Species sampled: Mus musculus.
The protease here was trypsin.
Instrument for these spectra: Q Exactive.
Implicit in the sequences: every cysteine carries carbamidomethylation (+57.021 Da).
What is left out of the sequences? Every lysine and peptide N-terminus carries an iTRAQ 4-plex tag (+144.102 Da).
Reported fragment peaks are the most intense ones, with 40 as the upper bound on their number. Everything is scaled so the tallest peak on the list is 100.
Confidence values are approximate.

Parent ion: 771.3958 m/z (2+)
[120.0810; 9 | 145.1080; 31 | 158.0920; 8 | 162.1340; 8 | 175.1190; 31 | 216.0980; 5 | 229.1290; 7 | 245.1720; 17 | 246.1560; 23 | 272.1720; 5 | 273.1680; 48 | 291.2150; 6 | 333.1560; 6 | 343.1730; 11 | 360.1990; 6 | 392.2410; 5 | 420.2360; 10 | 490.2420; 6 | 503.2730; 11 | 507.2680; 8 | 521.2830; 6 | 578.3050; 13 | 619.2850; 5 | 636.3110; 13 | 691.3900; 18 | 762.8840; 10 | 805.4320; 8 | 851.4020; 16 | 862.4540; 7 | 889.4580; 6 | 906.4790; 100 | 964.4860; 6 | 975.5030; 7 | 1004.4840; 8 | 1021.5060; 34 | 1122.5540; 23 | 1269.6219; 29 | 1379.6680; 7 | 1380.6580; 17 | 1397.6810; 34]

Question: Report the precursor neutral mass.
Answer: (m/z − 1.00728) × 2 = 1540.777 Da.

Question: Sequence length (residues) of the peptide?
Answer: Length: 12 residues.

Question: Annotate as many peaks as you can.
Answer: y1 175.1190 | y2 246.1560 | y3 360.1990 | y4 507.2680 | y5 578.3050 | y6 691.3900 | y7 805.4320 | y8 906.4790 | y9 1021.5060 | y10 1122.5540 | y11 1269.6219 | b1 273.1680 | b2 420.2360 | b3 521.2830 | b4 636.3110 | b6 851.4020 | b7 964.4860 | y1-17 158.0920 | y2-17 229.1290 | y3-17 343.1730 | y4-17 490.2420 | y8-17 889.4580 | y9-17 1004.4840 | b3-18 503.2730 | b4-17 619.2850 | a1 245.1720 | a2 392.2410 | p-17^2+ 762.8840 | internal TN 216.0980 | internal AFN 333.1560 | imm F 120.0810 | tag ion 145.1080

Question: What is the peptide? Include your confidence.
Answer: QFTN[Deamidated]TNLAFNAR (0.99)

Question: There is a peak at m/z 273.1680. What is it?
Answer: Peak m/z 273.1680 -> b1: the first residue (Q), charge 1+.

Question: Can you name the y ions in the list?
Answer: y1, y2, y3, y4, y5, y6, y7, y8, y9, y10 and y11.